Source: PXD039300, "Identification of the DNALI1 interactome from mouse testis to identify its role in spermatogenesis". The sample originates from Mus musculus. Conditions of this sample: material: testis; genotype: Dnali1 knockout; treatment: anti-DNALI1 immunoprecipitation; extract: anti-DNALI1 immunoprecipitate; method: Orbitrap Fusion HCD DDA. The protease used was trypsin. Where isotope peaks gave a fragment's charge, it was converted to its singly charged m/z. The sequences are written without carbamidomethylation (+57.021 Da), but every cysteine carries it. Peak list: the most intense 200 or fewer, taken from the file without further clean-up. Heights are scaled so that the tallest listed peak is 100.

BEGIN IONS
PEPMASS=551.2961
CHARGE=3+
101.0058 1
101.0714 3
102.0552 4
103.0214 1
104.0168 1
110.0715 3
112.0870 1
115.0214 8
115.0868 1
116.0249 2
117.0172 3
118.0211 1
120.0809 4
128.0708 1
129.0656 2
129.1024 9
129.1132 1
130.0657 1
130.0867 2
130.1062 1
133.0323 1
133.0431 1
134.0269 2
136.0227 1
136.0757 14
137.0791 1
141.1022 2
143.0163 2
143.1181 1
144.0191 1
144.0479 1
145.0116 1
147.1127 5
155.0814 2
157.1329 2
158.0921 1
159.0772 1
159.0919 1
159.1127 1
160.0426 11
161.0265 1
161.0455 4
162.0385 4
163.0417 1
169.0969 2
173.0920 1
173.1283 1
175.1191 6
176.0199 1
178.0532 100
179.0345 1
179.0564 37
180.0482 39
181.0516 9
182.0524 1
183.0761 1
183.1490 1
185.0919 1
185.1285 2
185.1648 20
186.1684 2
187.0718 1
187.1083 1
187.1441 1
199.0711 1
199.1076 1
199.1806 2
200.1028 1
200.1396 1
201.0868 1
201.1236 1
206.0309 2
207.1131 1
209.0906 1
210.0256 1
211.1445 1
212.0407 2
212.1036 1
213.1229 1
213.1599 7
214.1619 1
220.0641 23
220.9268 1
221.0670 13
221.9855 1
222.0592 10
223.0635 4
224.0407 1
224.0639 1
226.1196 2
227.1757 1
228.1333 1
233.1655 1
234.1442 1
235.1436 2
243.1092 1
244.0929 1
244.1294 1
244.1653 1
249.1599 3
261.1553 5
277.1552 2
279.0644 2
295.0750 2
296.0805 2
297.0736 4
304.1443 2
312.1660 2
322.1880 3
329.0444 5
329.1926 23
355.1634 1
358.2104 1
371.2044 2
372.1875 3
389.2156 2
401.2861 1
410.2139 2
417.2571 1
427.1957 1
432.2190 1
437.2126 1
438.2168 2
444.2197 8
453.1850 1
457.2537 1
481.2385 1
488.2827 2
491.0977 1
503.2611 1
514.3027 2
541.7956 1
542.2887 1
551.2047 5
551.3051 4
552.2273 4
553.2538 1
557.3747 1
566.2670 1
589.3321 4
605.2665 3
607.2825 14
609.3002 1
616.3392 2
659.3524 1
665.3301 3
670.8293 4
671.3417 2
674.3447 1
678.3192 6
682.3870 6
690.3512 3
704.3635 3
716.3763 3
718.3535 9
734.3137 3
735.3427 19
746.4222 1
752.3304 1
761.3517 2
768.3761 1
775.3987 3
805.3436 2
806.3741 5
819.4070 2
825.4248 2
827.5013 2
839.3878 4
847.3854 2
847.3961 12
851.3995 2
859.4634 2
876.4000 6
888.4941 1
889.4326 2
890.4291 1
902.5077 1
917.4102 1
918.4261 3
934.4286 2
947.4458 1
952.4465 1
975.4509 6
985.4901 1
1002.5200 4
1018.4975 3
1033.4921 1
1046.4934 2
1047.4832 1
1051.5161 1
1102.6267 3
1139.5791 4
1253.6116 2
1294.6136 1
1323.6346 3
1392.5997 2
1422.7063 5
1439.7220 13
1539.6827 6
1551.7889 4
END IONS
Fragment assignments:
y1: 147.11
y2: 261.16
y3: 389.22
y4: 488.28
y5: 589.33
y6: 704.36
y7: 775.40
y9: 1002.52
y10: 1139.58
y11: 1253.61
y12²⁺: 670.83
y13: 1439.72
b2: 213.16
y1-H2O: 129.10
y1-NH3: 130.09
y2-NH3: 244.13
y3-H2O: 371.20
y3-NH3: 372.19
y9-NH3: 985.49
y12-NH3: 1323.63
y13-NH3: 1422.71
a2: 185.16
immonium Q: 101.07
immonium H: 110.07
a2 isotope: 186.17
b2 isotope: 214.16
Plausible peptides:
- VIVSNHNLADTVQNK (secure, 99%)
Precursor error: -1.5 ppm
Share of listed intensity explained: 15%
Bond coverage: 12 of 14
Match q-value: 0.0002
Protein match: A-kinase anchor protein 3 (Akap3, O88987)
Location: 768-782
Order not shown by the fragments: V1-I2, N7-L8